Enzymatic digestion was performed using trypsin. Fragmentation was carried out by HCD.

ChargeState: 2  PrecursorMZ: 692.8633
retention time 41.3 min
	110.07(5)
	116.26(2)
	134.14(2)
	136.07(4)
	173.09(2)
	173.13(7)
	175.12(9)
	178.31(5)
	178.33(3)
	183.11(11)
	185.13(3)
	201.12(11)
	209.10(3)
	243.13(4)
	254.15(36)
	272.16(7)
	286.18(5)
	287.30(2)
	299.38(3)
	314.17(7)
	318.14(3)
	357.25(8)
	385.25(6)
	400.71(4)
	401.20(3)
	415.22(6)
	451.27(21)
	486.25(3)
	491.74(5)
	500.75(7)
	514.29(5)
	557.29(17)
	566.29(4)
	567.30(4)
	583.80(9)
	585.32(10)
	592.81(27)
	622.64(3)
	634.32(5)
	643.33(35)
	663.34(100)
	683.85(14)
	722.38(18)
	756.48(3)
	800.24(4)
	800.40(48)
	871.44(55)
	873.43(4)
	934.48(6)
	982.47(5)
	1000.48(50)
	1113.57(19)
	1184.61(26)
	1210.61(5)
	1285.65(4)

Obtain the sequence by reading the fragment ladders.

A precursor at m/z 692.8633 with charge 2+ means a neutral mass of 1383.712 Da.

The y ladder begins at 19.018 (water plus a proton) and is read from the C-terminus:
y1 175.12: +156.10 = R
y3 451.27: +276.15 = a gap (could be L/I + Y, in either order)
y4 566.29: +115.02 = D
y5 663.34: +97.05 = P
y6 800.40: +137.06 = H
y7 871.44: +71.04 = A
y8 1000.48: +129.04 = E
y9 1113.57: +113.09 = L/I
y10 1184.61: +71.04 = A
y11 1285.65: +101.04 = T
How far from the last y ion to MH+? 99.07 = V

b series (read from the N-terminus; start 1.007, a proton):
b2 201.12: +200.11 = a gap (could be L/I + S, or T + V, in either order)
b3 272.16: +71.04 = A
b4 385.25: +113.09 = L/I
b5 514.29: +129.04 = E
b6 585.32: +71.03 = A
b7 722.38: +137.06 = H
b? 1210.61: +488.23 = a gap, not read here
Interval from the last b ion to the full peptide (MH+ less H2O): 156.10 = R

These singly charged ions give only part of the sequence: VTALEAHPD[gap 276.15]R. I and L are not distinguished.

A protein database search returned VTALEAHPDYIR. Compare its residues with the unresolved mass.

The gap of 276.15 is YI, calculated 276.147.
Peptide mass: 1383.715 Da (calculated).

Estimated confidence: very high, 99%
Peak annotations:
m/z 110.07: immonium H
m/z 136.07: immonium Y
m/z 173.09: int. TA
m/z 173.13: a2
m/z 175.12: y1
m/z 183.11: b2-18
m/z 185.13: int. AL
m/z 201.12: b2
m/z 209.10: int. AH
m/z 243.13: int. LE
m/z 254.15: b3-18
m/z 272.16: b3
m/z 286.18: int. TAL
m/z 314.17: int. ALE
m/z 357.25: a4
m/z 385.25: b4
m/z 400.71: y6(2+)
m/z 415.22: int. TALE
m/z 451.27: y3
m/z 491.74: y8-18(2+)
m/z 500.75: y8(2+)
m/z 514.29: b5
m/z 557.29: y9(2+)
m/z 566.29: y4
m/z 583.80: y10-18(2+)
m/z 585.32: b6
m/z 592.81: y10(2+)
m/z 634.32: y11-18(2+)
m/z 643.33: y11(2+)
m/z 663.34: y5
m/z 722.38: b7
m/z 800.40: y6
m/z 871.44: y7
m/z 982.47: y8-18
m/z 1000.48: y8
m/z 1113.57: y9
m/z 1184.61: y10
m/z 1210.61: b11
m/z 1285.65: y11